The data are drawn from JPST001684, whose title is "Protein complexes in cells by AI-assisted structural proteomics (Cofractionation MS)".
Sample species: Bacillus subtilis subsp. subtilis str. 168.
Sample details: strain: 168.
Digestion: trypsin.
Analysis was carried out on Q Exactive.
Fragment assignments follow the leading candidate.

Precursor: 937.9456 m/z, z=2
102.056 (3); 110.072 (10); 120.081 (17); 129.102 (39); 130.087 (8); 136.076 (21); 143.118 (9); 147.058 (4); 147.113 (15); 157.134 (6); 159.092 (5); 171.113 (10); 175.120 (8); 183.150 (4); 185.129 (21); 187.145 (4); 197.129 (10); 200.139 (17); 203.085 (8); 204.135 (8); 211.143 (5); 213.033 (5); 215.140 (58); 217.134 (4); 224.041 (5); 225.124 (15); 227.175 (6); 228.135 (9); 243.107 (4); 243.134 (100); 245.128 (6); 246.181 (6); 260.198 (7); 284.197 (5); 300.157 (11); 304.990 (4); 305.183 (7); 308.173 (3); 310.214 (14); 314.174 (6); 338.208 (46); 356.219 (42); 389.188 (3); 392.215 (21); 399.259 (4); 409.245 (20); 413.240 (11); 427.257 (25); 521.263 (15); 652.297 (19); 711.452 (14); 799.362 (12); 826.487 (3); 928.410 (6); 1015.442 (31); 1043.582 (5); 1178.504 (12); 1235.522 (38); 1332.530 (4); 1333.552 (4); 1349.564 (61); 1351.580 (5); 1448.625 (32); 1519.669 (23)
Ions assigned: {"y1 +K": 147.113, "y2 +G": 204.135, "y3 +T": 305.183, "y4 +S": 392.215, "y5 +E": 521.263, "y6 +M": 652.297, "y7 +F": 799.362, "y8 +E": 928.410, "y9 +S": 1015.442, "y10 +Y": 1178.504, "y11 +G": 1235.522, "y12 +N": 1349.564, "y13 +V": 1448.625, "y14 +A": 1519.669, "b2 +EL": 243.134, "b3 +I": 356.219, "b4 +A": 427.257, "y1-H2O": 129.102, "y1-NH3": 130.087, "y12-NH3": 1332.530, "b2-H2O": 225.124, "b3-H2O": 338.208, "b4-H2O": 409.245, "a1": 102.056, "a2": 215.140, "a4": 399.259, "AV-CO internal": 143.118, "IA-CO internal": 157.134, "AV internal": 171.113, "IA internal": 185.129, "LI internal": 227.175, "IAV internal": 284.197, "immonium F": 120.081, "immonium Y": 136.076}
Hits:
1) ELIAVNGYSEFMESTGK - very strong, 99%
Elemental formula: C82H127N19O29S
Calculated mass: 1873.8768 Da
Explained intensity: 79%
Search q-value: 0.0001
Protein match: Uncharacterized HTH-type transcriptional regulator YurK (yurK, O32152)
Location: 81-97
Organism: Bacillus subtilis
Measured neutral mass: 1873.877 Da
Residues whose order the peaks leave open: E1-L2